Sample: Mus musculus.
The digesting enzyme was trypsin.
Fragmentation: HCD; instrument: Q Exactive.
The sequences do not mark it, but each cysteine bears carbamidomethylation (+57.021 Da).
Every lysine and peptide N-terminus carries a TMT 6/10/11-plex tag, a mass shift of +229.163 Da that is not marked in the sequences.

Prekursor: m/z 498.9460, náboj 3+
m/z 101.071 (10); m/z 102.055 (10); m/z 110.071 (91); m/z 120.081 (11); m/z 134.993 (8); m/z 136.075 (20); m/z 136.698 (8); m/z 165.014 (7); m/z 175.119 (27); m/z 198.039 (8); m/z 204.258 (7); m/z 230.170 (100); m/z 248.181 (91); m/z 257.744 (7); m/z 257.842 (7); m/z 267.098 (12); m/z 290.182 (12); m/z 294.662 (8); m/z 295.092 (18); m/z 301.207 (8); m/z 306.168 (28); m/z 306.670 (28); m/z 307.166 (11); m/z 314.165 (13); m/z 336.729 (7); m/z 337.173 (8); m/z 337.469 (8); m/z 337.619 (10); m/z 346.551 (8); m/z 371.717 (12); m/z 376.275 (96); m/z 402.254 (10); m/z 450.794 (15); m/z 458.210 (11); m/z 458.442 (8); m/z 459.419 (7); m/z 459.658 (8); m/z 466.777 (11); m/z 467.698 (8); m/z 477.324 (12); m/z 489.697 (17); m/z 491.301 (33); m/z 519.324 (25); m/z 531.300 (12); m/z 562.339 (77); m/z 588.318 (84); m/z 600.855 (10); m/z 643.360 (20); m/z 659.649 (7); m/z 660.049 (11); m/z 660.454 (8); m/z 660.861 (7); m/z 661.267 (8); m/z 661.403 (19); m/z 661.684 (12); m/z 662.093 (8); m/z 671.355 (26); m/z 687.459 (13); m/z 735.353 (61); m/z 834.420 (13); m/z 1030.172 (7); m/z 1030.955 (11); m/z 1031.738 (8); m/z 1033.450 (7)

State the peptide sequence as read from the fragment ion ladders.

Precursor m/z 498.9460 at 3+ works out to 1493.816 Da neutral mass.

The y ions, taken from the C-terminus, build up from water plus a proton (19.018):
y1 376.275: +357.257 = K(+229.16)
y2 491.301: +115.026 = D
y3 562.339: +71.038 = A
y4 661.403: +99.064 = V
Gap between the last y ion and the whole peptide (MH+): 833.42 = residues left unassigned

b series, reading in from the N-terminus, initial value a proton (1.007):
b1 301.207: +300.200 = A with the terminal +229.16
b2 402.254: +101.047 = T
b3 531.300: +129.046 = E
b4 588.318: +57.018 = G
b5 735.353: +147.035 = M(+15.99)
b6 834.420: +99.067 = V

Sequence matched: ATEGM[+15.9949]VVADK (theoretical mass 1493.817 Da).

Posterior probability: 0.99
Matched peaks: 102.055: imm E; 230.170: intact tag; 301.207: b1; 376.275: y1; 402.254: b2; 491.301: y2; 531.300: b3; 562.339: y3; 588.318: b4; 661.403: y4; 671.355: b5-CH4SO; 735.353: b5; 834.420: b6